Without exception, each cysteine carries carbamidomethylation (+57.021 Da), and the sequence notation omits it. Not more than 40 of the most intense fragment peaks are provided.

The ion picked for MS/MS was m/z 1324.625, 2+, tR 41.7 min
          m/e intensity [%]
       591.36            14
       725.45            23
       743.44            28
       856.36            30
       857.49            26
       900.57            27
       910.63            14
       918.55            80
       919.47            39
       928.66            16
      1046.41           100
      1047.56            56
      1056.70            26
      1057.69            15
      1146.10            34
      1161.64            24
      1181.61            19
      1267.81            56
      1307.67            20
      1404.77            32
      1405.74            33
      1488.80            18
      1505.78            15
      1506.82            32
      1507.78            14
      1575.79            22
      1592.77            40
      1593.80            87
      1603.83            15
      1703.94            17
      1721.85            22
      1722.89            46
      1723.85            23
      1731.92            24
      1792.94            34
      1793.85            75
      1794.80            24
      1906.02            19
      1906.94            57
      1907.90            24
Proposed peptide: DTAAAEALLAESTGGEDKPTEESEVK
Probability correct: 90%
Other contenders: -
Mods: none
Monoisotopic mass: 2647.2348 Da
Matched intensity: 54%
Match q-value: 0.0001
Protein match: Translation initiation factor IF-2, chloroplastic (Tb07.28B13.850, Q57WE3)
Residues the ladder does not order: D1-L8, G14-E16, P19-E21, E22-K26
Peaks accounted for: 591.36 [y5], 725.45 [b8-H2O], 743.44 [b8], 856.36 [b9], 900.57 [y8-H2O], 918.55 [y8], 919.47 [y8 iso1], 1046.41 [y9], 1047.56 [y9 iso1], 1056.70 [b11], 1057.69 [b11 iso1], 1161.64 [y10], 1404.77 [y13], 1405.74 [y13 iso1], 1488.80 [y14-NH3], 1505.78 [y14], 1575.79 [y15-NH3], 1592.77 [y15], 1703.94 [y16-H2O], 1721.85 [y16], 1792.94 [y17], 1906.02 [y18]

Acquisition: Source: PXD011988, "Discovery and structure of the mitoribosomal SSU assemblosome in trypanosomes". The sample was sourced from Trypanosoma brucei brucei TREU927. Reduction (TCEP), alkylation (iodoacetamide), Lys-C and trypsin digestion, Sep-Pak tC18 cleanup; LC-MS/MS on LTQ Orbitrap Elite, 120,000 resolution MS1, ion trap fragmentation. Recorded for this sample: strain: TREU927; material: affinity-purified mitoribosomal small subunit assembly intermediate. The digesting enzyme was trypsin. The instrument used was LTQ Orbitrap Elite. The fragment scans are low resolution (about ±0.5 m/z).